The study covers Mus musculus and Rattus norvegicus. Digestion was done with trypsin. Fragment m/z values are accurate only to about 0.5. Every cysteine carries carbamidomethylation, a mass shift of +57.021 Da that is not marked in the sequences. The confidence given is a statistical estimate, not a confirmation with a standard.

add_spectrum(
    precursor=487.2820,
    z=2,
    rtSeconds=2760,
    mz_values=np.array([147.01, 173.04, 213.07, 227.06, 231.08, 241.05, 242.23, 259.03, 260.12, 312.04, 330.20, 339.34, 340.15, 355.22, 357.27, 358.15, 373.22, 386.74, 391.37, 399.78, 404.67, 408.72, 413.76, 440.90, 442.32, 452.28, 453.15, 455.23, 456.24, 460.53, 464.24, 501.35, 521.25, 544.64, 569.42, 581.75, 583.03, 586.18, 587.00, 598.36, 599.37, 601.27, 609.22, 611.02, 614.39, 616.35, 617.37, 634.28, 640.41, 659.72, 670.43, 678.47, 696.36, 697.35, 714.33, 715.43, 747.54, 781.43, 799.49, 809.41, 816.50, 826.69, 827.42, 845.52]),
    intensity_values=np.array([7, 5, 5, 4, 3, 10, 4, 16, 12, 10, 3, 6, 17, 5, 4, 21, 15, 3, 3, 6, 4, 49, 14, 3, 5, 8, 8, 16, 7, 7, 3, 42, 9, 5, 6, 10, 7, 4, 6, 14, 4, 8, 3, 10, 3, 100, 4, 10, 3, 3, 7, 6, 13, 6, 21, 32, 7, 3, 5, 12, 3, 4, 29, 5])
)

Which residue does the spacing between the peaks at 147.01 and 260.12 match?
With a residue mass of 113.08, leucine or isoleucine (L/I) matches the gap of 113.11.

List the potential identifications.
[+27.9949]-ETVDKLLK (probable)

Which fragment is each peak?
{"616.35": "y5", "408.72": "y7++", "501.35": "y4", "715.43": "y6", "827.42": "b7", "714.33": "b6", "358.15": "b3", "340.15": "b3-H2O", "259.03": "b2", "455.23": "b4-H2O", "373.22": "y3", "598.36": "y5-H2O", "696.36": "b6-H2O", "809.41": "b7-H2O", "260.12": "y2", "241.05": "b2-H2O", "601.27": "b5", "147.01": "y1", "456.24": "b4-H2O 13C", "355.22": "y3-H2O", "617.37": "y5 13C", "330.20": "a3", "231.08": "a2", "816.50": "y7"}

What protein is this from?
Gamma-aminobutyric acid receptor subunit beta-3 (Gabrb3, P63080, Mus musculus), residues 39 to 46; the same sequence is also encoded elsewhere (other genes: 1).